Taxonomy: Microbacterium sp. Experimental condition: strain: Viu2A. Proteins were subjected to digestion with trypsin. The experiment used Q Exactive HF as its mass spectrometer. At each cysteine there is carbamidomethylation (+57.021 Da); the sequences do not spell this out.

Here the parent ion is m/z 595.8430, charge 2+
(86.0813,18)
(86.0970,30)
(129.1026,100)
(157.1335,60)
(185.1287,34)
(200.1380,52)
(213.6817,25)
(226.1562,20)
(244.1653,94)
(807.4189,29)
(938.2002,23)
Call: ALAKLDSFTPK
Confidence in the match: probable, 90%
Other possibilities: -
PTMs: none
Formula: C55H91N13O16
Calculated mass: 1189.6707 Da
Matched intensity: 86%
Bond coverage: 3 of 10
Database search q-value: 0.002
Observed mass: 1189.671 Da
Marked peaks:
244.17 y2
807.42 y7
185.13 b2
129.10 y1-H2O
226.16 y2-H2O
157.13 a2
200.14 int. AK
86.10 imm(L/I)